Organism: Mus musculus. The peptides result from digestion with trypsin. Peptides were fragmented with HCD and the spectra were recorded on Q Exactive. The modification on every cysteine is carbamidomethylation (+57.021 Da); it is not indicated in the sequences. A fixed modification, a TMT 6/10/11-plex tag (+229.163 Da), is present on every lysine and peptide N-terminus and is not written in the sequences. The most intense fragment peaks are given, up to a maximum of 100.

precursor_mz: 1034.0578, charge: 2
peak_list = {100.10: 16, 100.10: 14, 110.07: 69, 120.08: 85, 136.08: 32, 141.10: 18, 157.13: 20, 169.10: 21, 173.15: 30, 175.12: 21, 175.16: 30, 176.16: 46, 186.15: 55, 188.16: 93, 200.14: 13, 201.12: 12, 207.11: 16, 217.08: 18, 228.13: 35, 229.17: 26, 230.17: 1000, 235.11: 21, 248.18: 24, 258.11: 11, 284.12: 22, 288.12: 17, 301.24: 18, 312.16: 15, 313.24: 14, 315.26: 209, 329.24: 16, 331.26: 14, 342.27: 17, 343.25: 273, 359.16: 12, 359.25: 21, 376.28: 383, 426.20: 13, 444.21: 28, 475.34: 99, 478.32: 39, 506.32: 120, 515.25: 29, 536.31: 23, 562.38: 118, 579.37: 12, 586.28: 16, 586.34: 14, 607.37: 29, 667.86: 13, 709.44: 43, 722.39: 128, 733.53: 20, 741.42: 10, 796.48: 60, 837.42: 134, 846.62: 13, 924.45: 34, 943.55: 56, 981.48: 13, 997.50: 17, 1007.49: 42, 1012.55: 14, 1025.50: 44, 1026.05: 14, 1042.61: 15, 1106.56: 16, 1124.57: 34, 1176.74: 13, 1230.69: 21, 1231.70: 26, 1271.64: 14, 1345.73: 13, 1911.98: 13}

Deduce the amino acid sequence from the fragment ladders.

Precursor m/z 1034.0578, charge 2+, neutral mass 2066.101 Da.

y series, reading in from the C-terminus, initial value water plus a proton (19.018):
y1 376.28: +357.26 = K(+229.16)
y2 475.34: +99.06 = V
y3 562.38: +87.04 = S
y4 709.44: +147.06 = F
y5 796.48: +87.04 = S
y6 943.55: +147.07 = F
y7 1042.61: +99.06 = V
y9 1230.69: +188.08 = tentatively G + M, or S + T, order unknown
y10 1345.73: +115.04 = D
Delta mass, final y ion to intact peptide (MH+): 721.38 = an open gap

b series, read from the N-terminus, beginning at a proton (1.007):
b1 343.25: +342.24 = L/I with the terminal +229.16
b2 506.32: +163.07 = Y
b3 607.37: +101.05 = T
b4 722.39: +115.02 = D
b5 837.42: +115.03 = D
b6 924.45: +87.03 = S
b7 1025.50: +101.05 = T
b8 1124.57: +99.07 = V
b9 1271.64: +147.07 = F

The spectrum is assigned to IYTDDSTVFSFSVK, calculated mass 2066.098 Da. The mass differences alone cannot distinguish L from I.

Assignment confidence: confident, 99%
Interpreted peaks: 230.17: cleaved tag, 376.28: y1, 343.25: b1, 315.26: a1, 837.42: b5, 722.39: b4, 506.32: b2, 562.38: y3, 475.34: y2, 120.08: immonium F, 796.48: y5, 943.55: y6, 1025.50: b7, 709.44: y4, 1007.49: b7-H2O, 478.32: a2, 924.45: b6, 1124.57: b8, 136.08: immonium Y, 607.37: b3, 1231.70: y9 isotope, 1230.69: y9, 235.11: internal FS, 359.25: y1-NH3, 217.08: internal TD, 997.50: a7, 1106.56: b8-H2O, 207.11: internal FS-CO, 1042.61: y7, 1271.64: b9, 1345.73: y10, 579.37: a3, 201.12: internal TV